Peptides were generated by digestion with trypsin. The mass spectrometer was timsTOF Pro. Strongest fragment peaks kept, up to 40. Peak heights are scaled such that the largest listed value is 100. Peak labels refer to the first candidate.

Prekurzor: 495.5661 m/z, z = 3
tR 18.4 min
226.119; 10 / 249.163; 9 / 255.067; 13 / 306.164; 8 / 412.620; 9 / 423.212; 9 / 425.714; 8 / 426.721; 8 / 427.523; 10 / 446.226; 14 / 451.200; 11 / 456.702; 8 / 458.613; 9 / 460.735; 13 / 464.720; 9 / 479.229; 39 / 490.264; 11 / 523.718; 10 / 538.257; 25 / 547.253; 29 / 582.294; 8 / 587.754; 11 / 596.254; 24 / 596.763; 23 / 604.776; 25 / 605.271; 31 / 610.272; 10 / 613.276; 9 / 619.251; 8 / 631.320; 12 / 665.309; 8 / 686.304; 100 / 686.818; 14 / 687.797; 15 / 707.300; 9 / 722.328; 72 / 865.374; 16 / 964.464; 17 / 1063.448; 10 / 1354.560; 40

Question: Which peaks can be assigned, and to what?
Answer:
m/z 686.30: y(11)^2
m/z 722.33: y(6)
m/z 1354.56: y(11)-17
m/z 479.23: y(4)
m/z 547.25: y(9)^2
m/z 604.78: y(10)^2
m/z 538.26: y(9)-18^2
m/z 596.25: y(10)-17^2
m/z 964.46: y(8)
m/z 249.16: a(2)
m/z 665.31: y(5)
m/z 425.71: y(7)^2

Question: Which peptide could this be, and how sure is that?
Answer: IYDENKGWTC[Carbamidomethyl]AK 99%

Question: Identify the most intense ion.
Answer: m/z 686.304 = y(11)^2; the last 11 residues (YDENKGWTCAK), charge 2+.